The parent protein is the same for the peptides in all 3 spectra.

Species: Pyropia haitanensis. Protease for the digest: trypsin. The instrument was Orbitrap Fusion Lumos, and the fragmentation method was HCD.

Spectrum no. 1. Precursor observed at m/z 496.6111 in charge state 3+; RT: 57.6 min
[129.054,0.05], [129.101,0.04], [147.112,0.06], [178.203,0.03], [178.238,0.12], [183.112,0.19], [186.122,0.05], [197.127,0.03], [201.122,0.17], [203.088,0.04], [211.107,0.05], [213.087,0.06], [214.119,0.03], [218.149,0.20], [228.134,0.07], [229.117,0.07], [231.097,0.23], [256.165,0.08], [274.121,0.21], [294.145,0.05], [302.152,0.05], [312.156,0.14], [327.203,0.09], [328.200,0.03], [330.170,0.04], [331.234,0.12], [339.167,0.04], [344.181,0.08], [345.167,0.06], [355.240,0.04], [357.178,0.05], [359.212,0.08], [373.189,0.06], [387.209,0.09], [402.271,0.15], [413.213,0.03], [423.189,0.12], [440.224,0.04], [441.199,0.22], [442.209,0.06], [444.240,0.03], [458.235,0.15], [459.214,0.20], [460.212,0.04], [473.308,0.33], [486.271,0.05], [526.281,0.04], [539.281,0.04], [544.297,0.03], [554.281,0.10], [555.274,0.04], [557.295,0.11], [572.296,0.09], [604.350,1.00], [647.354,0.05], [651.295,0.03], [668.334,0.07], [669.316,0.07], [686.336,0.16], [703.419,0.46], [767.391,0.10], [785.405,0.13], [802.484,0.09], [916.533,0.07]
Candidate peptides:
1. EVTEINVVMAALAK | very strong
Marked peaks:
  129.101 y1-H2O
  147.112 y1
  186.122 internal NV-CO
  201.122 a2
  211.107 b2-H2O
  213.087 internal TE-H2O
  214.119 internal NV
  218.149 y2
  228.134 internal IN
  229.117 b2
  231.097 internal TE
  256.165 internal AAL
  274.121 internal MAA
  302.152 internal VMA
  312.156 b3-H2O
  327.203 internal INV
  330.170 b3
  331.234 y3
  339.167 internal EIN-H2O
  344.181 internal TEI
  357.178 internal EIN
  373.189 internal VMAA
  387.209 internal MAAL
  402.271 y4
  441.199 b4-H2O
  459.214 b4
  473.308 y5
  544.297 a5
  554.281 b5-H2O
  572.296 b5
  604.350 y6
  668.334 b6-H2O
  669.316 b6-NH3
  686.336 b6
  703.419 y7
  767.391 b7-H2O
  785.405 b7
  802.484 y8
  916.533 y9

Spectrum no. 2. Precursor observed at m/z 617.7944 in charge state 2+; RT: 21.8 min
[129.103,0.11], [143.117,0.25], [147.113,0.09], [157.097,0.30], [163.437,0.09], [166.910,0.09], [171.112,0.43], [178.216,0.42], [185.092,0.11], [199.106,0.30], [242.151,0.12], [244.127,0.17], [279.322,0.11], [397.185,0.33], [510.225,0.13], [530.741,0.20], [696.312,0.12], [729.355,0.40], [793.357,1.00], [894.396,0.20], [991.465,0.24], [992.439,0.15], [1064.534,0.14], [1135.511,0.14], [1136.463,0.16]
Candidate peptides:
1. VGSPTPWTM[Oxidation]DK | very strong
Marked peaks:
  129.103 a2
  147.113 y1
  157.097 b2
  185.092 internal SP
  244.127 b3
  397.185 y6(2+)
  510.225 y4
  530.741 y9-H2O(2+)
  696.312 y5
  729.355 y6-CH4SO
  793.357 y6
  894.396 y7
  991.465 y8
  1135.511 y10

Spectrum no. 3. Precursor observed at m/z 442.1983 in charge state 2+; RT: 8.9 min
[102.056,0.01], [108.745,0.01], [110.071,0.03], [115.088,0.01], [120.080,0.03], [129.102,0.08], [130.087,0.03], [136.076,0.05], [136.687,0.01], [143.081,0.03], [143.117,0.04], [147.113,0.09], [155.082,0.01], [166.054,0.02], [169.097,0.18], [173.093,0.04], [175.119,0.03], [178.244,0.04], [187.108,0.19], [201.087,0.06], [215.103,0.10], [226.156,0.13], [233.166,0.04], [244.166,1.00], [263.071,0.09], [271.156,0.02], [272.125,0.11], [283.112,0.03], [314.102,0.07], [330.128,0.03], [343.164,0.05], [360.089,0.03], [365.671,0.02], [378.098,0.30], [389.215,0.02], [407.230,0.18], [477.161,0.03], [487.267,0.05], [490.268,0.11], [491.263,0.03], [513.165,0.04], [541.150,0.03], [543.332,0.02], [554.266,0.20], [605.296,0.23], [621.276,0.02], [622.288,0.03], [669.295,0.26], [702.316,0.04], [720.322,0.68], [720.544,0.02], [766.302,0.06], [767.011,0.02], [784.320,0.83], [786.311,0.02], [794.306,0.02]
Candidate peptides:
1. VDDM[Oxidation]YPK | very strong
Marked peaks:
  129.102 y1-H2O
  130.087 y1-NH3
  136.076 imm Y
  147.113 y1
  187.108 a2
  215.103 b2
  226.156 y2-H2O
  244.166 y2
  263.071 internal DM[Oxidation]
  330.128 b3
  378.098 internal DDM[Oxidation]
  407.230 y3
  477.161 b4
  490.268 y4-CH4SO
  554.266 y4
  605.296 y5-CH4SO
  669.295 y5
  720.322 y6-CH4SO
  766.302 y6-H2O
  784.320 y6

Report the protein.
Uncharacterized protein (I4F81_003210, A0ACC3BSY8, Pyropia yezoensis).

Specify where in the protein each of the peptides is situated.
EVTEINVVMAALAK (88-101), VDDMYPK (125-131), VGSPTPWTMDK (132-142).

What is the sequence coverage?
Coverage = 32/151 residues = 21%.